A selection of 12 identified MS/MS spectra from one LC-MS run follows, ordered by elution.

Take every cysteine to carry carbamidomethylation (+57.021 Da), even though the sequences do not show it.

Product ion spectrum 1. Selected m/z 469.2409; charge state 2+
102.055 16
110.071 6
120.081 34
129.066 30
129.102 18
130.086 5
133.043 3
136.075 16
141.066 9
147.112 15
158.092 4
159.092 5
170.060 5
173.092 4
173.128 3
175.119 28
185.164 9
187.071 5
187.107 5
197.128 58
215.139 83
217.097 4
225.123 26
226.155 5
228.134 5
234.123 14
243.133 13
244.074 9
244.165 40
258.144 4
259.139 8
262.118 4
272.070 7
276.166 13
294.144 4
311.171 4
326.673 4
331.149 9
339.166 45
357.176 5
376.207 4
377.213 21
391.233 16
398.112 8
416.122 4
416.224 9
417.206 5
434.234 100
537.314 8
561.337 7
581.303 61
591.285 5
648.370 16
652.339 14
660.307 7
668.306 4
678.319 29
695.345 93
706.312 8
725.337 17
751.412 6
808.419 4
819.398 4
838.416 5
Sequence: ELNFGTTR (confidence 99%)
Modified residues: none; Theoretical neutral mass: 936.4665 Da; Error: +0.8 ppm; Bonds covered: 6 of 7; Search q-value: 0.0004; From protein: T-complex protein 1 subunit epsilon (LOC116295640, A0A6P8I3I3); Order not shown by the fragments: E1-L2
Ion assignments:
- y1, 175.119
- y2, 276.166
- y3, 377.213
- y4, 434.234
- y5, 581.303
- y6, 695.345
- b2, 243.133
- b3, 357.176
- y1-NH3, 158.092
- y2-NH3, 259.139
- y4-H2O, 416.224
- y4-NH3, 417.206
- y6-NH3, 678.319
- b2-H2O, 225.123
- b3-H2O, 339.166
- a1, 102.055
- a2, 215.139
- int LN, 228.134
- int NF-CO, 234.123
- int NF, 262.118
- immonium F, 120.081

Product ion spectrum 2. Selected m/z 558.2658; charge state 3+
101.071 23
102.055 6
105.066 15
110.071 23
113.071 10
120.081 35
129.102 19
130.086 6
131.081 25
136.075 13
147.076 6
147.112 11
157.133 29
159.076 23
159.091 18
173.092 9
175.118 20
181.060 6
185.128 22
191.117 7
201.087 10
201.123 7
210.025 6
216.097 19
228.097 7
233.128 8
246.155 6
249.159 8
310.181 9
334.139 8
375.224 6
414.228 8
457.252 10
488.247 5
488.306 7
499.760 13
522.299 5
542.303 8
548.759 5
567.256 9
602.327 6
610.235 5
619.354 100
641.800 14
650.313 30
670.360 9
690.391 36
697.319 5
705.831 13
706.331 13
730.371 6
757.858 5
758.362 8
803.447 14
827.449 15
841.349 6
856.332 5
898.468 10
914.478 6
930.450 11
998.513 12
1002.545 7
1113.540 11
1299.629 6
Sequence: ASSQWDGNHAPYLAR (confidence 99%)
Modified residues: none; Theoretical neutral mass: 1671.7754 Da; Error: +0.1 ppm; Bonds covered: 10 of 14; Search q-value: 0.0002; Order not shown by the fragments: A1-S2, S3-Q4, G7-N8, Y12-L13
Ion assignments:
- y1, 175.118
- y2, 246.155
- y4, 522.299
- y5, 619.354
- y5++, 310.181
- y6, 690.391
- y7, 827.449
- y7++, 414.228
- y9, 998.513
- y9++, 499.760
- y10, 1113.540
- y11, 1299.629
- y11++, 650.313
- y13++, 757.858
- b2, 159.076
- y5-NH3, 602.327
- y10-NH3++, 548.759
- y11-NH3++, 641.800
- y12-NH3++, 705.831
- b3-H2O, 228.097
- a2, 131.081
- int LA-CO, 157.133
- int LA, 185.128
- int SQ, 216.097
- immonium Q, 101.071
- immonium H, 110.071
- immonium Y, 136.075
- immonium W, 159.091
- y12-NH3++ isotope, 706.331
- y13++ isotope, 758.362

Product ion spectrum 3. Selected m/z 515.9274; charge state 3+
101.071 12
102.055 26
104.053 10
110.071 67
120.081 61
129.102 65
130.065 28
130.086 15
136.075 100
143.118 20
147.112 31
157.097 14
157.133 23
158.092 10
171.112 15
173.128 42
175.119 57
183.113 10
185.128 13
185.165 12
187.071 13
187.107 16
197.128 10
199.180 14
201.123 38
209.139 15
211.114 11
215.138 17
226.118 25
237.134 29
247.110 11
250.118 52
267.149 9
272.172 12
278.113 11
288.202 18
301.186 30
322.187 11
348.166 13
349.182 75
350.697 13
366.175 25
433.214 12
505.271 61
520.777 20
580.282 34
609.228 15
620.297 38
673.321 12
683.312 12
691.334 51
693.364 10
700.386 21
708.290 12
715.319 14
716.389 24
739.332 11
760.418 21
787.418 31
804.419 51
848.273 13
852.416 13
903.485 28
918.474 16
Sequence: NYEVHVLADGVSSR (confidence 99%)
Modified residues: none; Theoretical neutral mass: 1544.7583 Da; Error: +1.3 ppm; Bonds covered: 9 of 13; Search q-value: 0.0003; From protein: Isochorismatase domain-containing protein 1-like (LOC116298467, A0A6P8I4K3); Order not shown by the fragments: N1-Y2, E3-V4, G10-V11
Ion assignments:
- y1, 175.119
- y3, 349.182
- y5, 505.271
- y6, 620.297
- y7, 691.334
- y8, 804.419
- y9, 903.485
- y10++, 520.777
- b2, 278.113
- y1-NH3, 158.092
- y7-H2O, 673.321
- a2, 250.118
- int EVH-H2O, 348.166
- int EVH, 366.175
- immonium E, 102.055
- immonium H, 110.071
- immonium Y, 136.075

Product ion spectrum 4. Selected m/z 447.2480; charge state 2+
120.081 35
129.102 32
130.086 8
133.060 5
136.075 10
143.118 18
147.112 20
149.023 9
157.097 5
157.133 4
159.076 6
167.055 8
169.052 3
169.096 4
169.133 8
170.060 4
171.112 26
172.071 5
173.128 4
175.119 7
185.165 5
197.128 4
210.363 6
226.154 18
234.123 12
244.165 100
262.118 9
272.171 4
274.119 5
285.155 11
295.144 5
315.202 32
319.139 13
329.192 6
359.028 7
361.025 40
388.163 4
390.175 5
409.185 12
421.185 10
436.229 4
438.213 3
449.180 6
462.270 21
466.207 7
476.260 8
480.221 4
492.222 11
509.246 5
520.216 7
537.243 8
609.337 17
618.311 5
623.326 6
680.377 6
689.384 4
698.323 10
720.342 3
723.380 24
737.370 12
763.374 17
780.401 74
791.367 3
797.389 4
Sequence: LGNFFAPK (confidence 99%)
Modified residues: none; Theoretical neutral mass: 892.4807 Da; Error: +0.8 ppm; Bonds covered: 7 of 7; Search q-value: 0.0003; From protein: Ras GTPase-activating-like protein IQGAP1 isoform X1 (LOC116297454, A0A6P8IA18); Order not shown by the fragments: none
Ion assignments:
- y1, 147.112
- y2, 244.165
- y3, 315.202
- y4, 462.270
- y5, 609.337
- y6, 723.380
- y7, 780.401
- b2, 171.112
- b3, 285.155
- y1-H2O, 129.102
- y1-NH3, 130.086
- y2-H2O, 226.154
- y7-NH3, 763.374
- a2, 143.118
- int AP, 169.096
- int GN, 172.071
- int NF-CO, 234.123
- int NF, 262.118
- int FF, 295.144
- int GNF, 319.139
- int NFF, 409.185
- int GNFF, 466.207
- int NFFA, 480.221
- immonium F, 120.081

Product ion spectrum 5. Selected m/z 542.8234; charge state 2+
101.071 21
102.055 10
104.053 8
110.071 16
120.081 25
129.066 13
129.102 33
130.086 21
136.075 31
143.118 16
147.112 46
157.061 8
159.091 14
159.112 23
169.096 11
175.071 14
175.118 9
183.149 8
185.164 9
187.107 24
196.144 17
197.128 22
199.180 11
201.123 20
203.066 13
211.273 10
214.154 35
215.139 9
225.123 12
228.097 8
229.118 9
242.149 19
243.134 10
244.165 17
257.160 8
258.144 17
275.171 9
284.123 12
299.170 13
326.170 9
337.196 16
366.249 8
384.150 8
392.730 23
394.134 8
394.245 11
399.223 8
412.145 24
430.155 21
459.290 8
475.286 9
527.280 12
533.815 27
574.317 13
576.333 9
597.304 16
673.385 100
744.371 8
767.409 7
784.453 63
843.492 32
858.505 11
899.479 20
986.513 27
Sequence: QLGLPTSLQK (confidence 99%)
Modified residues: none; Theoretical neutral mass: 1083.6288 Da; Error: +3.2 ppm; Bonds covered: 7 of 9; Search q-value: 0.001; From protein: Ribosome assembly factor mrt4 (LOC116290128, A0A6P8HBI4); Order not shown by the fragments: Q1-L2, S7-L8
Ion assignments:
- y1, 147.112
- y2, 275.171
- y4, 475.286
- y5, 576.333
- y6, 673.385
- y6++, 337.196
- y8, 843.492
- b2, 242.149
- b3, 299.170
- y1-H2O, 129.102
- y1-NH3, 130.086
- y2-H2O, 257.160
- y2-NH3, 258.144
- b2-NH3, 225.123
- b4-H2O, 394.245
- a1, 101.071
- a2, 214.154
- precursor-H2O++, 533.815
- int LPTS, 399.223
- int PTSLQ, 527.280

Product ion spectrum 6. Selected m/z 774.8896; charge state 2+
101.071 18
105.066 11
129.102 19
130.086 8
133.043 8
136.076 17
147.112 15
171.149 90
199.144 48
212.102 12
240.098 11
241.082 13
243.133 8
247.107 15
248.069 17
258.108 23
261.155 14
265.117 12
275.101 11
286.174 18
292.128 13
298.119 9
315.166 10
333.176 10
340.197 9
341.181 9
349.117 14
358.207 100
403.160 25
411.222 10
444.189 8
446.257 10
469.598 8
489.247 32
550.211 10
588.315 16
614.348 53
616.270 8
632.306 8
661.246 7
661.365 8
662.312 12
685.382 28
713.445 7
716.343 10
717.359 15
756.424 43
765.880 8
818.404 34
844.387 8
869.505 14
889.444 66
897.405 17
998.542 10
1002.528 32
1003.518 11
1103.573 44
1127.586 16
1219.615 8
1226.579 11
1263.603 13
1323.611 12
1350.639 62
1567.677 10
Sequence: VVSCTLATEVMPNK (confidence 99%)
Modified residues: only the fixed ones; Theoretical neutral mass: 1547.7688 Da; Error: -2.6 ppm; Bonds covered: 12 of 13; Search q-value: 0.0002; From protein: Poly(U)-binding-splicing factor PUF60-like isoform X1 (LOC116308966, A0A6P8JGD9); Order not shown by the fragments: none
Ion assignments:
- y1, 147.112
- y2, 261.155
- y3, 358.207
- y4, 489.247
- y5, 588.315
- y6, 717.359
- y7, 818.404
- y8, 889.444
- y9, 1002.528
- y10, 1103.573
- y11, 1263.603
- y11++, 632.306
- y12, 1350.639
- b2, 199.144
- b3, 286.174
- y1-H2O, 129.102
- y1-NH3, 130.086
- y3-H2O, 340.197
- y3-NH3, 341.181
- a2, 171.149
- precursor-H2O++, 765.880
- int PN, 212.102
- int SC, 248.069
- int SCT, 349.117
- immonium C(cam), 133.043

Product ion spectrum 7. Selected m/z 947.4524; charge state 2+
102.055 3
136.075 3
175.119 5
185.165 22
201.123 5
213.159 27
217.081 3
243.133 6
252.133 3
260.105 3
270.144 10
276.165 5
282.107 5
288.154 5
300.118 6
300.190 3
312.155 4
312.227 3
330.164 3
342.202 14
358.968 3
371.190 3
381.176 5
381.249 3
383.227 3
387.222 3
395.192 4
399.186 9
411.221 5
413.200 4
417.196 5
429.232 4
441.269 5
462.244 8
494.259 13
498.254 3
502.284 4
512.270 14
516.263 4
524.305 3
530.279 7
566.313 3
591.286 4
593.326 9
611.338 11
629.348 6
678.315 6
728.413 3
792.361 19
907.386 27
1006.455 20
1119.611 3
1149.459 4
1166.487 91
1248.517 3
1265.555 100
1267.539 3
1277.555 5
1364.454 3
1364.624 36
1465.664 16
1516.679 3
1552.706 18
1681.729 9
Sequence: VLESTVVCVDNSEWTR (confidence 99%)
Modified residues: only the fixed ones; Theoretical neutral mass: 1892.8938 Da; Error: -1.9 ppm; Bonds covered: 14 of 15; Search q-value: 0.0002; From protein: 26S proteasome non-ATPase regulatory subunit 4 (LOC116298670, A0A6P8I3C8); Order not shown by the fragments: V1-L2
Ion assignments:
- y1, 175.119
- y2, 276.165
- y3, 462.244
- y4, 591.286
- y5, 678.315
- y6, 792.361
- y7, 907.386
- y8, 1006.455
- y9, 1166.487
- y10, 1265.555
- y11, 1364.624
- y12, 1465.664
- y13, 1552.706
- y14, 1681.729
- b2, 213.159
- b3, 342.202
- b4, 429.232
- b5, 530.279
- b6, 629.348
- b7, 728.413
- y9-NH3, 1149.459
- y10-NH3, 1248.517
- b4-H2O, 411.221
- b5-H2O, 512.270
- b6-H2O, 611.338
- a2, 185.165
- a5, 502.284
- int TV, 201.123
- int ES, 217.081
- int LE, 243.133
- int VC, 260.105
- int STV-H2O, 270.144
- int STV, 288.154
- int TVV, 300.190
- int LES-H2O, 312.155
- int LES, 330.164
- int STVV, 387.222
- int ESTV, 417.196
- immonium E, 102.055

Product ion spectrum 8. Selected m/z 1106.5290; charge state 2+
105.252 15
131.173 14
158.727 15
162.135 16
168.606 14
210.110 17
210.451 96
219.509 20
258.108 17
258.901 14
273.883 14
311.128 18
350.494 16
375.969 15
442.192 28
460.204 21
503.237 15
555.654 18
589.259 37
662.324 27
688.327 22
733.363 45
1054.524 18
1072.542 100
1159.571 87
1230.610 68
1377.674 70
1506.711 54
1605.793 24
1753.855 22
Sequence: TTGEAFVEFASPEIAGQAMQK (confidence 90%)
Modified residues: none; Theoretical neutral mass: 2211.0518 Da; Error: -3.8 ppm; Bonds covered: 9 of 20; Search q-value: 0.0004; From protein: Heterogeneous nuclear ribonucleoprotein F-like isoform X1 (LOC116303941, A0A6P8IT77); Order not shown by the fragments: T1-A5, P12-I14, G16-K21
Ion assignments:
- y6, 662.324
- y7, 733.363
- y10, 1072.542
- y11, 1159.571
- y12, 1230.610
- y13, 1377.674
- y14, 1506.711
- y15, 1605.793
- b5, 460.204
- y10-H2O, 1054.524
- b5-H2O, 442.192
- b6-H2O, 589.259
- b7-H2O, 688.327
- int GEA, 258.108

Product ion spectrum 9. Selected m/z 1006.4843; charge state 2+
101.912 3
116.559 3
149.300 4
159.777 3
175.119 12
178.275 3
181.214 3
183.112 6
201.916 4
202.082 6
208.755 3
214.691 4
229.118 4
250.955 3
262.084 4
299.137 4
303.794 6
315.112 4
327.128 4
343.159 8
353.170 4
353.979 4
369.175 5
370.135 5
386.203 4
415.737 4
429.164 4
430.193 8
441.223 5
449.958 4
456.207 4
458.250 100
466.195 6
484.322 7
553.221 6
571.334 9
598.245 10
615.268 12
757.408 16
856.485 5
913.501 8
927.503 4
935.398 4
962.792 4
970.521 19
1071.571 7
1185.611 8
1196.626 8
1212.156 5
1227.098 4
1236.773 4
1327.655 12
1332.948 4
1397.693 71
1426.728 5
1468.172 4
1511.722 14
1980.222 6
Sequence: LDNSANPDNTGGVWIPWR (confidence 99%)
Modified residues: none; Theoretical neutral mass: 2010.9548 Da; Error: -0.4 ppm; Bonds covered: 14 of 17; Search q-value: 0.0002; From protein: Uncharacterized protein LOC116286353 (LOC116286353, A0A6P8H8C9); Order not shown by the fragments: L1-D2, P7-D8, P16-W17
Ion assignments:
- y1, 175.119
- y3, 458.250
- y4, 571.334
- y5, 757.408
- y6, 856.485
- y7, 913.501
- y8, 970.521
- y9, 1071.571
- y10, 1185.611
- y12, 1397.693
- y13, 1511.722
- b2, 229.118
- b3, 343.159
- b4, 430.193
- b6, 615.268
- y3-NH3, 441.223
- b6-NH3, 598.245
- int NS, 202.082
- int NPD, 327.128

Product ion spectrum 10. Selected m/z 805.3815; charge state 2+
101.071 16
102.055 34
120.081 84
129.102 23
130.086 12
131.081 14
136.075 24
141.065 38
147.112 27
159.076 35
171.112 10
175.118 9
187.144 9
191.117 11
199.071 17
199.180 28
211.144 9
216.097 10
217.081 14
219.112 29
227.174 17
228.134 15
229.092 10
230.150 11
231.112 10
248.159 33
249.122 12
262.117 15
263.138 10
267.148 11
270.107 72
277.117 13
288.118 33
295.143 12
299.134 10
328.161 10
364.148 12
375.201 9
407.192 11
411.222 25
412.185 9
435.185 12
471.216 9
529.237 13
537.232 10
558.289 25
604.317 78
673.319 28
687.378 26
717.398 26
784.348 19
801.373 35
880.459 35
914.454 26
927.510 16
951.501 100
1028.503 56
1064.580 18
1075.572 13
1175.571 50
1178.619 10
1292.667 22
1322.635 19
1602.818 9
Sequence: ASEFFNLQDFYTK (confidence 99%)
Modified residues: none; Theoretical neutral mass: 1608.7460 Da; Error: +1.5 ppm; Bonds covered: 11 of 12; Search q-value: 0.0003; From protein: Exportin-2 (LOC116290462, A0A6P8HKY8); Order not shown by the fragments: A1-S2
Ion assignments:
- y1, 147.112
- y2, 248.159
- y3, 411.222
- y4, 558.289
- y5, 673.319
- y6, 801.373
- y7, 914.454
- y8, 1028.503
- y9, 1175.571
- y10, 1322.635
- b2, 159.076
- b3, 288.118
- b4, 435.185
- y1-H2O, 129.102
- y1-NH3, 130.086
- y2-H2O, 230.150
- y6-NH3, 784.348
- b2-H2O, 141.065
- b3-H2O, 270.107
- a2, 131.081
- a4, 407.192
- int SE-H2O, 199.071
- int SE, 217.081
- int NL, 228.134
- int EF-CO, 249.122
- int FN, 262.117
- int FF-CO, 267.148
- int EF, 277.117
- int FF, 295.143
- int SEF, 364.148
- int FNL, 375.201
- int FYT, 412.185
- int NLQD, 471.216
- immonium Q, 101.071
- immonium E, 102.055
- immonium F, 120.081
- immonium Y, 136.075

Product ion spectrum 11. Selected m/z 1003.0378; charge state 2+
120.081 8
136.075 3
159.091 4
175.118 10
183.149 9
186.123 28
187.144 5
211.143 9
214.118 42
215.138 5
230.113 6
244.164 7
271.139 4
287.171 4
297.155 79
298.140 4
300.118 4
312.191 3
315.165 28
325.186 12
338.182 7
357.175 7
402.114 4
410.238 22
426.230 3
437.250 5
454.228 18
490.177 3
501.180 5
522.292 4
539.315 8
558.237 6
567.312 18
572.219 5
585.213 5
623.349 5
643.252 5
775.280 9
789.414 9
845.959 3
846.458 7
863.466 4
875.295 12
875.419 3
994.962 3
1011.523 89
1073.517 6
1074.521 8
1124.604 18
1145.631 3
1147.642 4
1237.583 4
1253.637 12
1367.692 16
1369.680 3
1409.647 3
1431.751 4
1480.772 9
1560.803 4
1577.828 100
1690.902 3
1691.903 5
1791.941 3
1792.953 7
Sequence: NVTLPLNELPSGFSVVYR (confidence 99%)
Modified residues: none; Theoretical neutral mass: 2004.0680 Da; Error: -3.5 ppm; Bonds covered: 12 of 17; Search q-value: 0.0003; From protein: Uncharacterized protein LOC116294391 (LOC116294391, A0A6P8HNA2); Order not shown by the fragments: N1-V2, P10-F13, S14-V15
Ion assignments:
- y1, 175.118
- y2, 338.182
- y3, 437.250
- y5, 623.349
- y9, 1011.523
- y10, 1124.604
- y11, 1253.637
- y12, 1367.692
- y13, 1480.772
- y14, 1577.828
- y14++, 789.414
- y15, 1690.902
- y15++, 845.959
- b2, 214.118
- b3, 315.165
- y14-NH3, 1560.803
- b3-H2O, 297.155
- b3-NH3, 298.140
- b4-H2O, 410.238
- b8-H2O, 863.466
- a2, 186.123
- a3, 287.171
- int LP-CO, 183.149
- int TL-CO, 187.144
- int LP, 211.143
- int TL, 215.138
- int TLP, 312.191
- int PLN, 325.186
- int LNE, 357.175
- int PLNE, 454.228
- int PLNEL, 567.312
- immonium F, 120.081
- immonium Y, 136.075
- y15++ isotope, 846.458
- y15 isotope, 1691.903

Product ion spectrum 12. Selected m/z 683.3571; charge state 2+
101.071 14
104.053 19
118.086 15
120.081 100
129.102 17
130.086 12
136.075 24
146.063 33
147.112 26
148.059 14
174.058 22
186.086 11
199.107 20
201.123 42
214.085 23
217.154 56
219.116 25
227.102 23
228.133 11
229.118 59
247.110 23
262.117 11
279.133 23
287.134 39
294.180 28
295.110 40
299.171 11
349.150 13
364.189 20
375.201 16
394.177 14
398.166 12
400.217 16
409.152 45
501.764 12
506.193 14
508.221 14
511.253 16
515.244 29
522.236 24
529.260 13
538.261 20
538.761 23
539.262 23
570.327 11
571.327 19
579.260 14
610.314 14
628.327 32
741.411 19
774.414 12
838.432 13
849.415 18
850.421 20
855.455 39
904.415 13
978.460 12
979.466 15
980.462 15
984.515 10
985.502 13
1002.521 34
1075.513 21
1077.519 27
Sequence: VETGQILNFM[Oxidation]VV (confidence 99%)
Modified residues: oxidation on M10; Theoretical neutral mass: 1364.7010 Da; Error: -1.0 ppm; Bonds covered: 8 of 11; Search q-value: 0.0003; From protein: von Willebrand factor A domain-containing protein 7-like (LOC116294290, A0A6P8HRI4); Order not shown by the fragments: V1-E2, T3-Q5
Ion assignments:
- y1, 118.086
- y2, 217.154
- y3, 364.189
- y4, 511.253
- b2, 229.118
- b5, 515.244
- b6, 628.327
- b7, 741.411
- b8, 855.455
- b9, 1002.521
- b6-H2O, 610.314
- b8-NH3, 838.432
- b9-H2O, 984.515
- b9-NH3, 985.502
- a2, 201.123
- int TGQ, 287.134
- int GQI, 299.171
- int LNF, 375.201
- int FM[Oxidation]V, 394.177
- int TGQI, 400.217
- int NFM[Oxidation], 409.152
- int NFM[Oxidation]V, 508.221
- int LNFM[Oxidation], 522.236
- immonium Q, 101.071
- immonium M, 104.053
- immonium F, 120.081

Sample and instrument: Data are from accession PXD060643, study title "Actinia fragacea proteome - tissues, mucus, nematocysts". Species: Actinia fragacea. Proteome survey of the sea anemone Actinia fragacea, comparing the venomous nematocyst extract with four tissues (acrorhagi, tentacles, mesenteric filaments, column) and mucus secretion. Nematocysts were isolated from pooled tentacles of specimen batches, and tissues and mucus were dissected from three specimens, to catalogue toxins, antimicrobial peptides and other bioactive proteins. The sample: material: nematocysts; extract: SDT buffer protein extract, trypsin digest. The protease here was trypsin. The peptides were measured on Q Exactive HF.